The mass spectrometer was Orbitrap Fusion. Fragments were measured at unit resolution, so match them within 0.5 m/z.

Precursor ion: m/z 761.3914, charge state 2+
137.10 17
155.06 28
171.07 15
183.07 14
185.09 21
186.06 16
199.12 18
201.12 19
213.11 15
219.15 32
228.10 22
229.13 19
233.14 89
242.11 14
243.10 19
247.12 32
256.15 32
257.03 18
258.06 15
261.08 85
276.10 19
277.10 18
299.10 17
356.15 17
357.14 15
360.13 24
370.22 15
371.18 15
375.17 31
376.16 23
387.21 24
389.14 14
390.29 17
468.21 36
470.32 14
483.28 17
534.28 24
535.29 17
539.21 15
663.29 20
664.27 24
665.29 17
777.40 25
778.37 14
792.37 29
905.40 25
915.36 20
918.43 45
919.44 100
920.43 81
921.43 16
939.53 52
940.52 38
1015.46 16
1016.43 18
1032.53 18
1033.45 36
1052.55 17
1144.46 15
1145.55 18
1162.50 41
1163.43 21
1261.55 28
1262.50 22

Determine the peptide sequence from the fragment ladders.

Precursor neutral mass is 1520.768 Da (m/z 761.3914, charge state 2+).

Beginning at water plus a proton (19.018), read the y ions from the C-terminus:
y ion 155.06: +136.04 = a gap of unknown composition
y ion 256.15: +101.09 = T
y ion 387.21: +131.06 = M
y ion 534.28: +147.07 = F
y ion 663.29: +129.01 = E
y ion 792.37: +129.08 = E
y ion 905.40: +113.03 = L/I
y ion 1033.45: +128.05 = K/Q
y ion 1162.50: +129.05 = E
y ion 1261.55: +99.05 = V
From the end of the y ladder to the whole peptide (MH+): 260.23 = perhaps E + M, or F + L/I, or L/I + M(+15.99), or P + Y (order unknown)

The b series is read from the N-terminus and starts from a proton (1.007):
b2 261.08: +260.07 = perhaps E + M, or F + L/I, or L/I + M(+15.99), or P + Y (order unknown)
b3 360.13: +99.05 = V

Together the steps give [260.07]VE(K/Q)LEEFMT[136.04], with each open stretch written as its mass. L is written for L/I.

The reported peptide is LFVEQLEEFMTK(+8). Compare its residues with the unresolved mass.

260.07 = LF (calculated 260.152)
136.04 = K(+8) (calculated 136.109)
The peptide's calculated mass is 1520.768 Da.

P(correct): 99%
Identified fragments: 155.06 (y1), 256.15 (y2), 387.21 (y3), 534.28 (y4), 663.29 (y5), 792.37 (y6), 905.40 (y7), 1033.45 (y8), 1162.50 (y9), 1261.55 (y10), 261.08 (b2), 360.13 (b3), 137.10 (y1-H2O), 1015.46 (y8-H2O), 1016.43 (y8-NH3), 1144.46 (y9-H2O), 243.10 (b2-H2O), 233.14 (a2), 1163.43 (y9 iso1), 1262.50 (y10 iso1)